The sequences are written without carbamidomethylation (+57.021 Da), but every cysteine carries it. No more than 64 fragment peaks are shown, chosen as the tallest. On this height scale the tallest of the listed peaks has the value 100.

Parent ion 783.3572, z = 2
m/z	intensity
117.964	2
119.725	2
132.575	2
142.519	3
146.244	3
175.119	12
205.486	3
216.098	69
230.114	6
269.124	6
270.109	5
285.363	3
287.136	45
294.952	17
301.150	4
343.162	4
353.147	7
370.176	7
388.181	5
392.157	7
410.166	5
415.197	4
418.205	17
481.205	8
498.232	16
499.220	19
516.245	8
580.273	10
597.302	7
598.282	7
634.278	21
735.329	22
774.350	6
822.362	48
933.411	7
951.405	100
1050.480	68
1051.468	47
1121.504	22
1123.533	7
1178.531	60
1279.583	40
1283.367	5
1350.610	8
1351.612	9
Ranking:
#1 TNATGAVESTSQ(deam)AGDR, 99%
Modified residues: deamidation on Q12 | Explained intensity: 81% | Cleavages seen: 11 of 15 | Protein: Protein kinase C and casein kinase substrate in neurons protein 1 (PACSIN1, Q9BY11) | Taxon: Homo sapiens
Ions assigned: 175.119 = y1+, 216.098 = b2+, 230.114 = int(ATG), 269.124 = b3-H2O+, 270.109 = b3-NH3+, 287.136 = b3+, 301.150 = int(ATGA), 370.176 = b4-H2O+, 388.181 = b4+, 418.205 = y4+, 498.232 = b6-H2O+, 499.220 = b6-NH3+, 516.245 = b6+, 597.302 = b7-H2O+, 598.282 = b7-NH3+, 634.278 = y6+, 735.329 = y7+, 774.350 = precursor-H2O++, 822.362 = y8+, 951.405 = y9+, 1050.480 = y10+, 1121.504 = y11+, 1178.531 = y12+, 1279.583 = y13+, 1350.610 = y14+, 1351.612 = y14+ M+1

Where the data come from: The sample was taken from Homo sapiens. Precursor fragmentation: HCD.